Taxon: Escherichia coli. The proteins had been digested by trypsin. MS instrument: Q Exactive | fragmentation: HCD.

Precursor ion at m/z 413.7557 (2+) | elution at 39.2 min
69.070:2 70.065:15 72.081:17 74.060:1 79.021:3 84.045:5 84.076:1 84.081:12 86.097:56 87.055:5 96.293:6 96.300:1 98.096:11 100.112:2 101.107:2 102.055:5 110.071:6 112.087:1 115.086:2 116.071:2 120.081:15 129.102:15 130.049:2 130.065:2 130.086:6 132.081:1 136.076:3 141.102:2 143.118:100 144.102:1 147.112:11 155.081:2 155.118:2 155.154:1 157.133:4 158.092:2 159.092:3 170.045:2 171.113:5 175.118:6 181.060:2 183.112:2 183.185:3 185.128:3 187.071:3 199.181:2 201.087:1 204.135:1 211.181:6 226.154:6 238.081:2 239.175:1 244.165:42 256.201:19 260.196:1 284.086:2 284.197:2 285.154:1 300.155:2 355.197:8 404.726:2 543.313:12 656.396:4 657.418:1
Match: [Carbamidomethyl]-LLGIEPK (medium)
Precursor neutral mass: 825.497 Da
Annotation: imm. P at 70.07, imm. E-H2O at 84.05, imm. K-NH3 at 84.08, imm. L/I at 86.10, imm. K at 101.11, imm. E at 102.06, y1-H2O+ at 129.10, y1-NH3+ at 130.09, a1+ at 143.12, y1+ at 147.11, b1+ at 171.11, y2-H2O+ at 226.15, y2+ at 244.17, a2+ at 256.20, b2+ at 284.20, internal-GIE at 300.16, y3-H2O+ at 355.20, y5+ at 543.31, y6+ at 656.40